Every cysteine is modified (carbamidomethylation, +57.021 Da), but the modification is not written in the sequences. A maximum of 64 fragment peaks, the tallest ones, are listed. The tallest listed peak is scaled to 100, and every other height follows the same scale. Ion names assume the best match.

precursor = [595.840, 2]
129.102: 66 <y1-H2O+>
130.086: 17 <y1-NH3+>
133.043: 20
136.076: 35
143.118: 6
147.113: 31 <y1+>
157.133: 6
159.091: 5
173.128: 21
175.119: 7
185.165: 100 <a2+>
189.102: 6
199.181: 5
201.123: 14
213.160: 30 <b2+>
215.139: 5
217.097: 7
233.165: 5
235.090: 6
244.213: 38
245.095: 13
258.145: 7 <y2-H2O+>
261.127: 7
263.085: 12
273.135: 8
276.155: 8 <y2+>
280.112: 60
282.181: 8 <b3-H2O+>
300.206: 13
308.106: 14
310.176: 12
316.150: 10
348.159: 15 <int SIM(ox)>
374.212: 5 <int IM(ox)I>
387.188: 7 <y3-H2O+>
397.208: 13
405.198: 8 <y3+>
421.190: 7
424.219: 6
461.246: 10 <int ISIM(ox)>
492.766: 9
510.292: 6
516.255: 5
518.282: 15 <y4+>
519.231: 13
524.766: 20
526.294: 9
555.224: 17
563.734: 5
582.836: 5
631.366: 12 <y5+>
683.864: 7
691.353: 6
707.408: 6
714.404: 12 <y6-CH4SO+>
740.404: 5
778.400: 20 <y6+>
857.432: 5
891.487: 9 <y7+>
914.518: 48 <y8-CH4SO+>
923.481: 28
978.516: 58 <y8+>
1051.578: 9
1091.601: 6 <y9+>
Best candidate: VISIM(ox)ILEEK
How sure: confident
PTMs: oxidation on M5
Elemental formula: C53H95N11O17S
Cleavages seen: 9 of 9
Residues whose order the peaks leave open: none
Probable second peptide in the scan: CFLSDLKGENIISYK, charge 3, m/z 596.31; its peaks: b2+ 308.106, y2+ 310.176, y3+ 397.208, b3+ 421.190, y4+ 510.292, y8+ 923.481, y9+ 1051.578

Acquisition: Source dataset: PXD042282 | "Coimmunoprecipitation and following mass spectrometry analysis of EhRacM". This sample is of Entamoeba histolytica HM-1:IMSS origin. Conditions of this sample: strain: HM-1:IMSS; material: trophozoites; genotype: empty vector (pEhEx-HA mock); treatment: DSP crosslinking; medium: BIS medium; extract: anti-HA co-immunoprecipitation eluate. The protein sample was treated with trypsin for digestion. These spectra were measured on Orbitrap Fusion Lumos.